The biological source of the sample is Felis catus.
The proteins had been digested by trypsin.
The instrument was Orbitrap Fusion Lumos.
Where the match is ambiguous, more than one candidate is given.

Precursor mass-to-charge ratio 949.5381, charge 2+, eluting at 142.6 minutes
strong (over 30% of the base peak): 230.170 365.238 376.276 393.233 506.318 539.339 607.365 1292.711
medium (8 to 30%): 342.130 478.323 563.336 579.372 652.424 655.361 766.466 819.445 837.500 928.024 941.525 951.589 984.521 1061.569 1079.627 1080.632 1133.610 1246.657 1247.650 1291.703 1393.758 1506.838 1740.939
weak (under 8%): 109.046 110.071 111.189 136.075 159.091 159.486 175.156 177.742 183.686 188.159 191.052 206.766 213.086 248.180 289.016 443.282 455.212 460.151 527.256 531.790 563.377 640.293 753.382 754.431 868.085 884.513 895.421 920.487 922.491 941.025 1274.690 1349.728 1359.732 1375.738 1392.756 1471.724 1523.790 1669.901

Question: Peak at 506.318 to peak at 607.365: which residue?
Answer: Gap 101.047: threonine (T), residue mass 101.048.

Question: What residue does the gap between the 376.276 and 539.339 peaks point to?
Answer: Difference 163.063, in line with tyrosine (Y) (residue mass 163.063).

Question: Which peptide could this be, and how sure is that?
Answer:
- [TMT6plex]-YITPDELANLYK[TMT6plex]: almost certain, 99%

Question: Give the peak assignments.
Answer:
mz,ion
230.170,intact tag
393.233,b1
506.318,b2
607.365,b3
376.276,y1
539.339,y2
365.238,a1
1291.703,y9
819.445,b5
478.323,a2
837.500,y5
1079.627,y7
652.424,y3
766.466,y4
342.130,internal PDE
1246.657,b9
941.525,prec-NH3 2+ M+1
1061.569,b7
579.372,a3
941.025,prec-NH3 2+
1392.756,y10
1359.732,b10
1375.738,y10-NH3
455.212,internal PDEL
213.086,internal PD
1274.690,y9-NH3
640.293,internal PDELAN
136.075,Imm-Y

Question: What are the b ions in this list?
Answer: b1, b2, b3, b5, b7, b9 and b10.

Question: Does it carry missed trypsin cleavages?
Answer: No missed cleavages.

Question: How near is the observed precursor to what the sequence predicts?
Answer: The theoretical m/z is 949.5374, which gives an error of +0.7 ppm.